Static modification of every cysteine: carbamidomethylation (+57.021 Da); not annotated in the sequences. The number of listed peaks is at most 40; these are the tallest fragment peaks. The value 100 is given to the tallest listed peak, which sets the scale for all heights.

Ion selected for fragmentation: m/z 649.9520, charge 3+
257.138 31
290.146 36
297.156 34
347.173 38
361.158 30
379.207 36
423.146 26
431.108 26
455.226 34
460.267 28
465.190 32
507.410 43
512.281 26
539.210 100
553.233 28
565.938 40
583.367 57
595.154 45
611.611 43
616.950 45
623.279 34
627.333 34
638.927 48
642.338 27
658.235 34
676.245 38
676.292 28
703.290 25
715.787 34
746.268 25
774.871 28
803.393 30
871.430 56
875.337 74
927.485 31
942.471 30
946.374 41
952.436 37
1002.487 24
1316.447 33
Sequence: SKPGAAMVEMADGY[Phospho]AVDR
Confidence: 90%
Also possible: none
Formula: C78H127N22O30PS2
Monoisotopic mass: 1946.8267 Da
Mass error: +3.8 ppm
Explained intensity: 30%
Bond coverage: 6 of 17
Protein's organism: Homo sapiens
Measured neutral mass: 1946.834 Da
Ions assigned:
257.138 31 ?
290.146 36 y2
297.156 34 internal-PGAA
347.173 38 ?
361.158 30 ?
379.207 36 ?
423.146 26 ?
431.108 26 ?
455.226 34 ?
460.267 28 ?
465.190 32 ?
507.410 43 ?
512.281 26 b6
539.210 100 y9 2+
553.233 28 ?
565.938 40 ?
583.367 57 ?
595.154 45 ?
611.611 43 ?
616.950 45 ?
623.279 34 b13 2+
627.333 34 ?
638.927 48 ?
642.338 27 ?
658.235 34 ?
676.245 38 ?
676.292 28 ?
703.290 25 y5
715.787 34 ?
746.268 25 ?
774.871 28 ?
803.393 30 ?
871.430 56 b9
875.337 74 y7
927.485 31 ?
942.471 30 ?
946.374 41 y8
952.436 37 ?
1002.487 24 b10
1316.447 33 ?

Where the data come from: The origin of the sample is Homo sapiens. The sample: strain: HEK293T; material: cell lysate; extract: TiO2 phosphopeptide enrichment. Proteins were digested with trypsin.